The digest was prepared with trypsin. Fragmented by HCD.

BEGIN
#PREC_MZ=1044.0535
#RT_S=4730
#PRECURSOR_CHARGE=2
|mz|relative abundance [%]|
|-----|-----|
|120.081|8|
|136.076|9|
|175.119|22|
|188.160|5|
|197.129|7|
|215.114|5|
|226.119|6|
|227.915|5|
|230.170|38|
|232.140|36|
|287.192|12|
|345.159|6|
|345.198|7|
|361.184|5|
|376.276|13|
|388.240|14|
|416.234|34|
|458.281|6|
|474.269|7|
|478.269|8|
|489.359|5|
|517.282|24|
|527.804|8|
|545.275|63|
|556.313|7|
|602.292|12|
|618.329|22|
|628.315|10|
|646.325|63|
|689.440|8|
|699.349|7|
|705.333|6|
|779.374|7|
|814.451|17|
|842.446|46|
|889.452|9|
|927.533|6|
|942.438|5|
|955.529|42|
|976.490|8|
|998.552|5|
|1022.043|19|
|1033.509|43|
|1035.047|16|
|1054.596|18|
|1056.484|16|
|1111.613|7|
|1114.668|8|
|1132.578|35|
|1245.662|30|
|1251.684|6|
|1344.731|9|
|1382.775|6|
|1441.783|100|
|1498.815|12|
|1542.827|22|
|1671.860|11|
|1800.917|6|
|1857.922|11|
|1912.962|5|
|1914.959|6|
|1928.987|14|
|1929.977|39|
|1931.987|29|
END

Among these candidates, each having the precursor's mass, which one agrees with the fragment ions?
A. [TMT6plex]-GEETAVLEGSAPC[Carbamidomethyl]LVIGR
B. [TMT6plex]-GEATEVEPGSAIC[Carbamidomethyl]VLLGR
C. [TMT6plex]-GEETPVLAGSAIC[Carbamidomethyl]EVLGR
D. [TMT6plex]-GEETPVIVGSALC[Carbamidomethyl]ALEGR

Chosen: D ([TMT6plex]-GEETPVIVGSALC[Carbamidomethyl]ALEGR). The number of matched b and y ions is 12 for A, 7 for B, 16 for C and 23 for D.

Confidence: high, 99%
Fragment matches: 1441.783 = y14, 545.275 = b3, 646.325 = b4, 842.446 = b6, 1033.509 = y10, 955.529 = b7, 230.170 = cleaved tag, 232.140 = y2, 1132.578 = y11, 416.234 = b2, 1245.662 = y12, 517.282 = a3, 175.119 = y1, 618.329 = a4, 1054.596 = b8, 814.451 = a6, 1035.047 = prec-H2O²⁺, 388.240 = a2, 287.192 = b1, 1671.860 = y16, 628.315 = b4-H2O, 1344.731 = y13, 889.452 = y8, 976.490 = y9, 197.129 = int(PV), 474.269 = y4, 1111.613 = b9, 1251.684 = b11-H2O, 927.533 = a7, 705.333 = y6, 345.159 = int(ALC[Carbamidomethyl]), 1800.917 = y17, 1382.775 = b12, 361.184 = y3, 215.114 = y2-NH3